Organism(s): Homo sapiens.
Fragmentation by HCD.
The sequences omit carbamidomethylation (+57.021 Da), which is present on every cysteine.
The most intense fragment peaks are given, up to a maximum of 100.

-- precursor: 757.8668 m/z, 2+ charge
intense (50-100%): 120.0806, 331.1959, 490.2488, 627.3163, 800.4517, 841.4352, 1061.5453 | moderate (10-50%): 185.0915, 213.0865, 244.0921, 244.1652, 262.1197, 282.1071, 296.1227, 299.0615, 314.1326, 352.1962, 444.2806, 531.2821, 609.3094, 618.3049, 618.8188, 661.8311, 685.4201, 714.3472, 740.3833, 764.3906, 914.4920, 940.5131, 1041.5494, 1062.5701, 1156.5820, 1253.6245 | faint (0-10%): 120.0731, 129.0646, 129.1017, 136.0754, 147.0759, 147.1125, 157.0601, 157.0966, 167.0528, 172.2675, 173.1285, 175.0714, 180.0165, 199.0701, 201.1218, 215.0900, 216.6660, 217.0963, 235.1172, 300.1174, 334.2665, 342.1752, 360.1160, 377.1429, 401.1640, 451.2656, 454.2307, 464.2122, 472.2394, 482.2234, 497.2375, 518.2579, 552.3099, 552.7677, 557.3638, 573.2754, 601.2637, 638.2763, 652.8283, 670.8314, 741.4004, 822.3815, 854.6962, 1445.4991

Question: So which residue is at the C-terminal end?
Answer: It is leucine or isoleucine (L/I).

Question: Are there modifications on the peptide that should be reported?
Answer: Negative.

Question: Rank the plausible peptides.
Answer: SSSPDTVTIHPSSSL - high, 99%

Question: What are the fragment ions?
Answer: 147.0759 = a2, 157.0601 = b2-18, 157.0966 = int SP-28, 175.0714 = b2, 185.0915 = int SP, 201.1218 = y2-18, 213.0865 = int PD, 235.1172 = int HP, 244.0921 = b3-18, 282.1071 = int SPD-18, 296.1227 = int PDT-18, 300.1174 = int SPD, 314.1326 = int PDT, 352.1962 = int TIH, 401.1640 = int SPDT, 451.2656 = int VTIH, 472.2394 = y5-18, 490.2488 = y5, 552.7677 = b11-18(2+), 618.3049 = y12-18(2+), 627.3163 = y6, 661.8311 = y13-18(2+), 670.8314 = y13(2+), 714.3472 = y14(2+), 740.3833 = y7, 841.4352 = y8, 940.5131 = y9, 1041.5494 = y10, 1156.5820 = y11, 1253.6245 = y12

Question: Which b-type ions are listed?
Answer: b2.